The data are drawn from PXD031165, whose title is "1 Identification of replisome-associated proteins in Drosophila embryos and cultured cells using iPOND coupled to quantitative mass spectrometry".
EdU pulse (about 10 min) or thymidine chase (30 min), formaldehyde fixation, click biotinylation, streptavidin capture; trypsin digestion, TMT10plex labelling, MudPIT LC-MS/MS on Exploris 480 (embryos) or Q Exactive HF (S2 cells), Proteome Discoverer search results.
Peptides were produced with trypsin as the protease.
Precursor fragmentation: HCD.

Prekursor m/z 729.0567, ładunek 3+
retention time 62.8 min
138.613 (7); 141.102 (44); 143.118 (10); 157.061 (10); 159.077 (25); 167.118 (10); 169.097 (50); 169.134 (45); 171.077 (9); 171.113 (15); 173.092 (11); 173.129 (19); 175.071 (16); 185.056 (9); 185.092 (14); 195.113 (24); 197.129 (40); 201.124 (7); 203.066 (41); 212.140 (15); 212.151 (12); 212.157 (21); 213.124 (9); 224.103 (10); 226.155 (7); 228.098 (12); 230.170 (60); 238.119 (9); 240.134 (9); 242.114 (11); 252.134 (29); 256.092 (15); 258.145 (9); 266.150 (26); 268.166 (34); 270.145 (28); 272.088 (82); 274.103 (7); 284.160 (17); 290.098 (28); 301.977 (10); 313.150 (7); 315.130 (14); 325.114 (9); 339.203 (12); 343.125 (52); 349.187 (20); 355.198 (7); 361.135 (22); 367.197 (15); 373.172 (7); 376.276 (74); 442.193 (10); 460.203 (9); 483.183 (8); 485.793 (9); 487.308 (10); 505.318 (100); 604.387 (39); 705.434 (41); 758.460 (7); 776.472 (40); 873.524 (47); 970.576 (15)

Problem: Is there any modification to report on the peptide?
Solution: Yes, the peptide bears a TMT 6/10/11-plex tag on K21.

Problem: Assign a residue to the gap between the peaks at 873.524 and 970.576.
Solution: The step is 97.052; proline (P) has residue mass 97.053 and matches it.

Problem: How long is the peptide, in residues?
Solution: The peptide has 21 residues.

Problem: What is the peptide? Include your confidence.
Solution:
  SDSAVATSASPVAAPPATVEK[+229.1629] (almost certain, 99%)

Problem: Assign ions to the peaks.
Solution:
internal-AP-CO 141.102
internal-AV-CO 143.118
internal-SA 159.077
internal-PP-CO 167.118
internal-AP 169.097
internal-PV-CO 169.134
internal-AV 171.113
internal-AT 173.092
internal-TV-CO 173.129
a2+ 175.071
b2-H2O+ 185.056
internal-SP 185.092
internal-PP 195.113
internal-PV 197.129
internal-TV 201.124
b2+ 203.066
intact tag 230.170
internal-AAP 240.134
internal-PAT-H2O 252.134
internal-DSA-H2O 256.092
internal-SAV 258.145
internal-APP 266.150
internal-PVA 268.166
internal-PAT 270.145
b3-H2O+ 272.088
internal-DSA 274.103
internal-SPV 284.160
b3+ 290.098
internal-PVAA 339.203
b4-H2O+ 343.125
internal-ASPV 355.198
b4+ 361.135
internal-PPAT 367.197
internal-DSAV 373.172
y1+ 376.276
b5-H2O+ 442.193
b5+ 460.203
y7++ 485.793
y2-H2O+ 487.308
y2+ 505.318
y3+ 604.387
y4+ 705.434
y5-H2O+ 758.460
y5+ 776.472
y6+ 873.524
y7+ 970.576

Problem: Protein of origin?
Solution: Histone H1 (His1, P02255), residues 2 to 22; the same sequence is also encoded elsewhere (other genes: 5).

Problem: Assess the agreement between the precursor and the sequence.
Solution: We calculate m/z 729.0565, so the error is +0.3 ppm.

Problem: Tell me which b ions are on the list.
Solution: b2, b3, b4 and b5.